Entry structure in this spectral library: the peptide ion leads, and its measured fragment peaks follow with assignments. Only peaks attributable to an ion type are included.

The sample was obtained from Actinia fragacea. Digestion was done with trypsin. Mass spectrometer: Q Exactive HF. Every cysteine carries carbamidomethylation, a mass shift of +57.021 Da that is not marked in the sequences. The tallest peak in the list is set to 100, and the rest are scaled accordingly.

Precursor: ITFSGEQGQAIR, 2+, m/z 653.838
<peaks>
101.071=6 (Q immonium)
120.081=78 (F immonium)
157.133=10 (int(AI-CO))
158.092=8 (y1-NH3)
175.119=51 (y1)
185.128=12 (int(AI))
187.144=44 (a2)
197.128=20 (b2-H2O)
207.113=15 (int(FS-CO))
215.139=35 (b2)
221.128=20 (int(TF-CO))
235.108=12 (int(FS))
249.122=6 (int(TF))
288.203=9 (y2)
344.198=13 (b3-H2O)
359.239=10 (y3)
473.241=8 (y9(2+))
544.320=34 (y5)
588.295=10 (y11-H2O(2+))
597.299=25 (y11(2+))
672.377=29 (y6)
801.421=19 (y7)
858.440=71 (y8)
927.468=7 (y9-H2O)
945.473=100 (y9)
1092.541=80 (y10)
1193.588=24 (y11)
</peaks>
Probability: 99%

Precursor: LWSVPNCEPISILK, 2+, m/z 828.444
<peaks>
129.102=10 (y1-H2O)
147.112=12 (y1)
159.091=12 (W immonium)
173.128=12 (int(IS-CO))
201.123=10 (int(IS))
260.197=9 (y2)
272.175=21 (a2)
300.170=48 (b2)
369.191=56 (b3-H2O)
387.202=30 (b3)
460.310=11 (y4)
468.260=11 (b4-H2O)
501.172=15 (int(PNCE))
585.810=20 (y10(2+))
670.447=23 (y6)
711.312=8 (int(PNCEPI))
799.485=6 (y7)
959.521=5 (y8)
1170.615=100 (y10)
1356.711=15 (y12)
1357.712=19 (y12 iso1)
</peaks>
Probability: 99%

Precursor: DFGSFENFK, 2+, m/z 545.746
<peaks>
120.081=39 (F immonium)
129.102=5 (y1-H2O)
130.086=3 (y1-NH3)
147.112=6 (y1)
205.097=1 (int(FG))
234.122=2 (int(NF-CO))
235.107=100 (a2)
244.092=3 (int(EN))
245.091=2 (b2-H2O)
262.117=2 (int(NF))
263.102=12 (b2)
276.170=1 (y2-H2O)
277.117=4 (int(FE))
292.128=2 (a3)
294.180=8 (y2)
302.113=2 (b3-H2O)
320.123=4 (b3)
389.144=1 (b4-H2O)
391.159=4 (int(FEN))
391.196=4 (y3-NH3)
408.222=10 (y3)
421.169=2 (int(GSFE))
519.253=3 (y4-H2O)
520.239=1 (y4-NH3)
537.264=6 (y4)
665.254=2 (b6-H2O)
684.332=9 (y5)
771.363=7 (y6)
810.373=5 (y7-H2O)
811.365=3 (y7-NH3)
828.384=33 (y7)
</peaks>
Probability: 99%